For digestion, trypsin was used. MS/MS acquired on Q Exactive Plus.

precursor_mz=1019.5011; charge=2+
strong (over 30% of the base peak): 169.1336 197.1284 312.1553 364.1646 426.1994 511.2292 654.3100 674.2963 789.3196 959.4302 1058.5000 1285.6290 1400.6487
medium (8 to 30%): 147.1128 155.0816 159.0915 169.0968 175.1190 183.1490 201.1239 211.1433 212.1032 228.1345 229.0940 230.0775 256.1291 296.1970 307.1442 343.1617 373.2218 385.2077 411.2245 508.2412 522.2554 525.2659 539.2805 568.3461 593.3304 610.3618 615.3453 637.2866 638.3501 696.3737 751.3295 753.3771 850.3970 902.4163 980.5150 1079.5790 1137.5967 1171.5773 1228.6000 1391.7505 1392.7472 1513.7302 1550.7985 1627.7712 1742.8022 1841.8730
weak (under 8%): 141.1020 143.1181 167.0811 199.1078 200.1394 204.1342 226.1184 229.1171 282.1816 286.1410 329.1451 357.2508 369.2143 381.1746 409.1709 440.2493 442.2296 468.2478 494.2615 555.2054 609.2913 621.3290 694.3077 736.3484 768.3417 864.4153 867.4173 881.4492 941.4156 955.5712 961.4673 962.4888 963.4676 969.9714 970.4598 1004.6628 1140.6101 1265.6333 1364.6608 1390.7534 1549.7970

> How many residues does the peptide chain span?
The peptide is 19 residues long.

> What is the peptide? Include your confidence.
VPVDNLDGGIVGLDYFGC[Carbamidomethyl]K (confidence 0.99)

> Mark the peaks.
y1 at 147.1128 | a2 at 169.1336 | b2 at 197.1284 | int NL-CO at 200.1394 | int LD-CO at 201.1239 | int NL at 228.1345 | int LD at 229.1171 | int DN at 230.0775 | int LDG at 286.1410 | b3 at 296.1970 | y2 at 307.1442 | int PVD at 312.1553 | int VDN at 329.1451 | int DNL at 343.1617 | y3 at 364.1646 | int VGLD at 385.2077 | b4 at 411.2245 | int PVDN at 426.1994 | int VDNL at 442.2296 | b5-NH3 at 508.2412 | y4 at 511.2292 | b5 at 525.2659 | int PVDNL at 539.2805 | b6-NH3 at 621.3290 | b6 at 638.3501 | int PVDNLD at 654.3100 | y5 at 674.2963 | b7-NH3 at 736.3484 | b7 at 753.3771 | y6 at 789.3196 | b9-NH3 at 850.3970 | b9 at 867.4173 | y7 at 902.4163 | y8-H2O at 941.4156 | y8 at 959.4302 | b10-H2O at 962.4888 | b10-NH3 at 963.4676 | y18^2+ at 969.9714 | b10 at 980.5150 | y9 at 1058.5000 | b11 at 1079.5790 | y10 at 1171.5773 | y11 at 1228.6000 | y12 at 1285.6290 | y13 at 1400.6487 | y14 at 1513.7302 | y15 at 1627.7712 | y16 at 1742.8022 | y17 at 1841.8730

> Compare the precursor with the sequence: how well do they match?
The theoretical m/z is 1019.5011, which gives an error of 0.0 ppm.

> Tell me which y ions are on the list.
y1, y2, y3, y4, y5, y6, y7, y8, y9, y10, y11, y12, y13, y14, y15, y16, y17 and y18.

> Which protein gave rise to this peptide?
ribose-phosphate diphosphokinase (PTTT1_LOCUS5189, A0A8J9X026), residues 40 to 58.